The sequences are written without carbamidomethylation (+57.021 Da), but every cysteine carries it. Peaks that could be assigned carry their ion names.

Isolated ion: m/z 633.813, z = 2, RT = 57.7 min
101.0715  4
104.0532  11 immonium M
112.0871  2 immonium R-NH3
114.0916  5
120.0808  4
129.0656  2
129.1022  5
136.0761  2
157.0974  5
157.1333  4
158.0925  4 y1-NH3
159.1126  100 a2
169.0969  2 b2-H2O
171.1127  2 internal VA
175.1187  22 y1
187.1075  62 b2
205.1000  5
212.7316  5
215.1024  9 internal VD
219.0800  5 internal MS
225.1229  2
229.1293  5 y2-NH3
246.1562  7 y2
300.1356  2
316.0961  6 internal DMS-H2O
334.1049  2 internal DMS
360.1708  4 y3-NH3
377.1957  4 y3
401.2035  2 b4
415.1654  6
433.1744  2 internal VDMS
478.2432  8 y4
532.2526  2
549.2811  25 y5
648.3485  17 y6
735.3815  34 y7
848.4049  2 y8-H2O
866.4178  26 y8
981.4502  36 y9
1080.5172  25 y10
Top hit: SVVDMSVATMAR
Est. probability: 99%
Alternative assignments: none
Modified residues: none
Formula: C51H91N15O18S2
Theoretical neutral mass: 1265.6108 Da
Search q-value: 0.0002
From protein: 4-hydroxy-tetrahydrodipicolinate synthase (dapA, A0A1I7N1P1)
Observed mass: 1265.611 Da

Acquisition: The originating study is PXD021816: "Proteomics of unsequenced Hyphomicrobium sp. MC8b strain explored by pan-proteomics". Species sampled: Hyphomicrobium sp. MC8b. Proteins were subjected to digestion with trypsin. MS used: Q Exactive HF.